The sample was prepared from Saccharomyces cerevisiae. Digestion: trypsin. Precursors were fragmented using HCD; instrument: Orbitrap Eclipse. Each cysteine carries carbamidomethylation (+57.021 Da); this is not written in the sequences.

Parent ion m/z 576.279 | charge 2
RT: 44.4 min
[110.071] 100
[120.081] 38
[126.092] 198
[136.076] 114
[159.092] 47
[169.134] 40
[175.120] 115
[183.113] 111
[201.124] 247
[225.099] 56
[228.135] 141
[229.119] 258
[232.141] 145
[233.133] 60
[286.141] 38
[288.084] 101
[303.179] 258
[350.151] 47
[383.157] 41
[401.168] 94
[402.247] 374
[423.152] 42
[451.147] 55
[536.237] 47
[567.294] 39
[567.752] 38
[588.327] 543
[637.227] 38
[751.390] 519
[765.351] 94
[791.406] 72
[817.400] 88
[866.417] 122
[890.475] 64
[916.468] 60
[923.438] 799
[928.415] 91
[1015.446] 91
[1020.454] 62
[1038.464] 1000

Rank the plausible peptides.
IDGDYWVAGR
Assignment confidence: confident

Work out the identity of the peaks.
imm(Y) 136.076, imm(W) 159.092, y1 175.120, a2 201.124, internal VAG 228.135, b2 229.119, y2 232.141, b3 286.141, internal DGD 288.084, y3 303.179, internal YW 350.151, b4-H2O 383.157, b4 401.168, y4 402.247, internal DGDY 451.147, y5 588.327, y6 751.390, y7 866.417, y8 923.438, y9-H2O 1020.454, y9 1038.464

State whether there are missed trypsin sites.
No site was missed.

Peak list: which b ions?
b2, b3 and b4.

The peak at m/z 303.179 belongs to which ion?
It is y3 at m/z 303.179: the last 3 residues (AGR), charge 1+.

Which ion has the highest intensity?
The ion observed at m/z 1038.464 is y9. It represents the last 9 residues (DGDYWVAGR), charge 1+.